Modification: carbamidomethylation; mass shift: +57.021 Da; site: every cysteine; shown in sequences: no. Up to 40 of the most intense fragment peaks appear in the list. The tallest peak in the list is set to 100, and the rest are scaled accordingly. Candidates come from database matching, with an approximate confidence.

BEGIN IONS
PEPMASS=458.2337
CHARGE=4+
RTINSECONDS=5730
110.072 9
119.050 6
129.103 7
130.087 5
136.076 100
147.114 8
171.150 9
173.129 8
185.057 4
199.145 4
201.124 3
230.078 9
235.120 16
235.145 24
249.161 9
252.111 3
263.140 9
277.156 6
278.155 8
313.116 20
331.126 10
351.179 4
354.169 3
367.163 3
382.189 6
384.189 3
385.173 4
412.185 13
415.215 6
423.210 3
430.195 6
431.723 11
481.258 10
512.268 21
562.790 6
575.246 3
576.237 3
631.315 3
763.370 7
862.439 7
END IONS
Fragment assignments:
H immonium: 110.07
y1-H2O: 129.10
y1-NH3: 130.09
Y immonium: 136.08
y1: 147.11
int. VV-CO: 171.15
int. TV-CO: 173.13
int. VV: 199.15
int. TV: 201.12
b2: 230.08
int. HP: 235.12
int. VY-CO: 235.15
int. YL-CO: 249.16
int. NH: 252.11
int. VY: 263.14
int. YL: 277.16
y2: 278.16
b3-H2O: 313.12
b3: 331.13
int. VNH: 351.18
y6^2: 382.19
b4-H2O: 412.19
y3: 415.22
y7-NH3^2: 423.21
b4: 430.20
y7^2: 431.72
y8^2: 481.26
y4: 512.27
y9^2: 562.79
b5-H2O: 575.25
b5-NH3: 576.24
y6: 763.37
y7: 862.44
What it could be:
* DNTVYLYVVNHPHMK | 99%
Modified residues: none
Calculated monoisotopic mass: 1828.8930 Da
Share of listed intensity explained: 94%
Cleavages seen: 11 of 14
From protein: Serum paraoxonase/lactonase 3 (PON3, Q15166)
Residues: 123-137
Protein's organism: Homo sapiens

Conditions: The sample comes from Homo sapiens. The sample: method: Q Exactive, LC-MS/MS. Protein cleavage by trypsin. Fragmentation by HCD.